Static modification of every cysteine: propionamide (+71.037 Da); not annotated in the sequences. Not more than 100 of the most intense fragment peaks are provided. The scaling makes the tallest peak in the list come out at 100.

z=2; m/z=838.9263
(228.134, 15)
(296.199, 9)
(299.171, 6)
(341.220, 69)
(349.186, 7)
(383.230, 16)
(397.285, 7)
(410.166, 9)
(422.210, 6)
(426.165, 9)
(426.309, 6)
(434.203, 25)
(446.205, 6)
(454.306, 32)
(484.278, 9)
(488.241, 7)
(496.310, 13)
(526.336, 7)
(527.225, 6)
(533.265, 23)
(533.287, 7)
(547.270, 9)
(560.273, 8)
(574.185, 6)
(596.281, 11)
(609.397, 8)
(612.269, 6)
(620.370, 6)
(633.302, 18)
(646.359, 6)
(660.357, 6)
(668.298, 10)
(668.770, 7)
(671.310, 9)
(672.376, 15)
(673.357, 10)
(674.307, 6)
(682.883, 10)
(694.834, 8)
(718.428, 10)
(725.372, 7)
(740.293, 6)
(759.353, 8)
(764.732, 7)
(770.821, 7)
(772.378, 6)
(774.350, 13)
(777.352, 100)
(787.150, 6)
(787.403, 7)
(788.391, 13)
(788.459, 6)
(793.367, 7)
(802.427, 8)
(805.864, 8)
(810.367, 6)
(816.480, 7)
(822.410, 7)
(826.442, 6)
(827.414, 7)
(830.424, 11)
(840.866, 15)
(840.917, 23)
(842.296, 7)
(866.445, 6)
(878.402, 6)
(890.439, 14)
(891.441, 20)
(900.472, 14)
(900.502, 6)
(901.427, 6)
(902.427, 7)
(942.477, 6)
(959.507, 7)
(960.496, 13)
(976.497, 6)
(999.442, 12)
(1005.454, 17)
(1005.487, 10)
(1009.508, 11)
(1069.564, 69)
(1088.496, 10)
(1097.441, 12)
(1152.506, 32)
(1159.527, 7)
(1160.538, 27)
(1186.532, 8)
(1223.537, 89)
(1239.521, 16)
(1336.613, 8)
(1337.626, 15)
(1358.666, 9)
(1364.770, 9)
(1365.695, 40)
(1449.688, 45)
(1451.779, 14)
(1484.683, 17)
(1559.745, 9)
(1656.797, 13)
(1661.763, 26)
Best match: VQLIAM[Oxidation]DLPM[Oxidation]VSGDR
Conf.: 99%
Backbone bonds with an ion: 9 of 14; Measured neutral mass: 1675.838 Da
Fragment ions: 434.203 -> y4, 533.265 -> y5, 777.352 -> y7, 890.439 -> y8, 1005.454 -> y9, 1152.506 -> y10, 1223.537 -> y11, 612.269 -> y11++, 1336.613 -> y12, 1449.688 -> y13, 228.134 -> b2, 341.220 -> b3, 454.306 -> b4, 672.376 -> b6, 787.403 -> b7, 900.472 -> b8, 759.353 -> y7-H2O, 826.442 -> y8-CH4SO, 1088.496 -> y10-CH4SO, 1559.745 -> y14-H2O, 426.309 -> a4, 830.424 -> precursor-NH3++

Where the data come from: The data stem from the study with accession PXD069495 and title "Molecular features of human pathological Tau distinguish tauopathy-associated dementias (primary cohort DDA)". The sample was taken from Homo sapiens. Recorded for this sample: material: cerebral cortex; clinical group: chronic traumatic encephalopathy; extract: sarkosyl-insoluble fraction. Digestion: trypsin. For these measurements the instrument was timsTOF Pro.